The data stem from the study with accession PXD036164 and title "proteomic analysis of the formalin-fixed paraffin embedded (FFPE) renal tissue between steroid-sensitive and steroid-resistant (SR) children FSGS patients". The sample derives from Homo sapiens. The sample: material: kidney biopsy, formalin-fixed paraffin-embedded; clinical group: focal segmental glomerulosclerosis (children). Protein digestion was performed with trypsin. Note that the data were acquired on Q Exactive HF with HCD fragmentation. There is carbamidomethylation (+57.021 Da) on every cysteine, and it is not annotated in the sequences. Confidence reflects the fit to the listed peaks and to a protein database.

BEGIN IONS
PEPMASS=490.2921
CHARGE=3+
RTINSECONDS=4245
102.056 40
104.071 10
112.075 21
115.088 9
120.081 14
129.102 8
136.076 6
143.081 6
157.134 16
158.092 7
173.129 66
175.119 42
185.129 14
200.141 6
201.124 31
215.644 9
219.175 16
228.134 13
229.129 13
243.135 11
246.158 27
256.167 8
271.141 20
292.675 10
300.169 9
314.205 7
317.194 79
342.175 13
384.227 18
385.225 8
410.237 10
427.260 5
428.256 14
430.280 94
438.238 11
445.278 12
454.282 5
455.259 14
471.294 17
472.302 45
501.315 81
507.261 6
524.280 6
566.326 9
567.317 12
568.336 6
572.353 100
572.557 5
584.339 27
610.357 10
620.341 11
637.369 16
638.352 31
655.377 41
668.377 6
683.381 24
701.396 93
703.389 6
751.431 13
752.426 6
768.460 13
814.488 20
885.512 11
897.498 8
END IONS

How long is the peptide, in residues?
14 amino acid residues.

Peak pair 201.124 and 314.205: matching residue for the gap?
Observed 113.081, residue mass 113.084, matched to leucine or isoleucine (L/I).

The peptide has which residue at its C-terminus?
Arginine, symbol R.

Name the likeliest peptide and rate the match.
{"SLLNK[+27.9949]AIEAALAAR": 0.90}

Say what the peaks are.
- 175.119: y1
- 246.158: y2
- 317.194: y3
- 430.280: y4
- 215.644: y4++
- 501.315: y5
- 572.353: y6
- 701.396: y7
- 814.488: y8
- 885.512: y9
- 201.124: b2
- 314.205: b3
- 428.256: b4
- 584.339: b5
- 292.675: b5++
- 655.377: b6
- 768.460: b7
- 897.498: b8
- 158.092: y1-NH3
- 229.129: y2-NH3
- 300.169: y3-NH3
- 683.381: y7-H2O
- 410.237: b4-H2O
- 566.326: b5-H2O
- 567.317: b5-NH3
- 637.369: b6-H2O
- 638.352: b6-NH3
- 751.431: b7-NH3
- 173.129: a2
- 115.088: AA-CO internal
- 143.081: AA internal
- 157.134: AI-CO internal
- 185.129: AI internal
- 200.141: LN-CO internal
- 228.134: LN internal
- 243.135: IE internal
- 256.167: AAL internal
- 271.141: NK[+27.9949] internal
- 342.175: NK[+27.9949]A internal
- 384.227: LNK[+27.9949] internal
- 455.259: LNK[+27.9949]A internal
- 102.056: Imm-E